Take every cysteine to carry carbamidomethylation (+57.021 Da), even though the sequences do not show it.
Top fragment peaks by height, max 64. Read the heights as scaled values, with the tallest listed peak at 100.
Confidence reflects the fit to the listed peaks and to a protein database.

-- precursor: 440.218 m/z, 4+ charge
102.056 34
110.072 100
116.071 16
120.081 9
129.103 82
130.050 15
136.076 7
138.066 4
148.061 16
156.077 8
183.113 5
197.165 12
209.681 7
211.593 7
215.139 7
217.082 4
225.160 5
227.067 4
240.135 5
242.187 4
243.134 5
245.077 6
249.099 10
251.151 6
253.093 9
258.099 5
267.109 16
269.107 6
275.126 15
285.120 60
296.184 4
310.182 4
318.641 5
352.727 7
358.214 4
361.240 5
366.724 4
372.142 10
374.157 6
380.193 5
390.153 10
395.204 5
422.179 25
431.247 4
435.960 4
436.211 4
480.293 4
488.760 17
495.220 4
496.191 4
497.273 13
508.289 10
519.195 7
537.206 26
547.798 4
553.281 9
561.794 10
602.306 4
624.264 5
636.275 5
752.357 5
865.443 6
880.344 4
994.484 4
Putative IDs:
  KLKEHLEDEVDHHE: 0.99
Theoretical neutral mass: 1756.8380 Da
Cleavages seen: 8 of 13
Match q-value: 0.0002
Explained peaks: 102.06: imm E, 110.07: imm H, 130.05: y1-H2O, 148.06: y1, 211.59: y3++, 215.14: int(LE-CO), 217.08: int(ED-CO), 225.16: b2-NH3, 227.07: int(ED-H2O), 242.19: b2, 243.13: int(LE), 245.08: int(ED), 251.15: int(HL), 253.09: int(DH), 267.11: y2-H2O, 269.11: y4++, 275.13: int(HH), 285.12: y2, 310.18: b5-NH3++, 318.64: y5++, 366.72: b6-NH3++, 374.16: y6-H2O++, 380.19: int(EHL), 390.15: int(DHH), 395.20: int(KEH), 422.18: y3, 431.25: b7-NH3++, 435.96: precursor-NH3++++, 436.21: precursor-NH3++++ isotope, 488.76: b8-NH3++, 495.22: int(HLED), 496.19: y8-H2O++, 497.27: b8++, 508.29: int(LKEH), 519.20: y4-H2O, 537.21: y4, 553.28: b9-NH3++, 561.79: b9++, 636.28: y5, 880.34: y7

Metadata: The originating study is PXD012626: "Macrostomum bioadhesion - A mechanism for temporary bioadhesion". Sample source (organism): Macrostomum lignano. Recorded for this sample: strain: DV1; material: tail tissue; extract: deglycosylated. Proteins were subjected to digestion with Lys-N. Mass spectrometer Q Exactive, fragmentation HCD.